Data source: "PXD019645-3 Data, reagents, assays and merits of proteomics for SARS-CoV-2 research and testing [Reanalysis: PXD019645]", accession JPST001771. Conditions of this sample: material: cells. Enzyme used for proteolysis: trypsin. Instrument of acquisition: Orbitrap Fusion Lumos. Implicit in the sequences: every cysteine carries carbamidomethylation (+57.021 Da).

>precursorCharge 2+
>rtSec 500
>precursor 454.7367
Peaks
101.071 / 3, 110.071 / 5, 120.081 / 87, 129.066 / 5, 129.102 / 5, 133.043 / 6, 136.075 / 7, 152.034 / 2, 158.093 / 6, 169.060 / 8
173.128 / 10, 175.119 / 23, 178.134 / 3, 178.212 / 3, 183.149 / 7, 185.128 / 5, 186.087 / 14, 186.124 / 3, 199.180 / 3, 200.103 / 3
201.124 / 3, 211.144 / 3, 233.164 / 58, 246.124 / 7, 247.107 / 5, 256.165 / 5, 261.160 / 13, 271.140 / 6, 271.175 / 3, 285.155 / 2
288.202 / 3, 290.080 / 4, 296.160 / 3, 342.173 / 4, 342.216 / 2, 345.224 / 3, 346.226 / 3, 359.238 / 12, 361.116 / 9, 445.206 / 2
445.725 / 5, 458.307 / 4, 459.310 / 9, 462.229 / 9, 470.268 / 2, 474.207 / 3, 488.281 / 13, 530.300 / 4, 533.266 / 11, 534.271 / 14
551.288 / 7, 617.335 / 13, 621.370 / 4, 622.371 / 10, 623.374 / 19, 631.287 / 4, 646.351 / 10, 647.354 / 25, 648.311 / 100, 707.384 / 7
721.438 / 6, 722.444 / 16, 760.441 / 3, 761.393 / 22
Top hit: FLCEALR
Chance of being right: 99%
Could also be: none found
Theoretical neutral mass: 907.4586 Da
Explained intensity: 56%
Cleavages seen: 6 of 6
Measured neutral mass: 907.459 Da
Order not shown by the fragments: none
Ions assigned: 120.08 (Imm-F), 133.04 (Imm-C(cam)), 158.09 (y1-NH3), 175.12 (y1), 185.13 (AL internal), 233.16 (a2), 261.16 (b2), 271.18 (y2-NH3), 288.20 (y2), 290.08 (CE internal), 342.22 (y3-NH3), 359.24 (y3), 361.12 (CEA internal), 445.73 (precursor-H2O 2+), 470.27 (y4-H2O), 488.28 (y4), 631.29 (y5-NH3), 648.31 (y5), 761.39 (y6)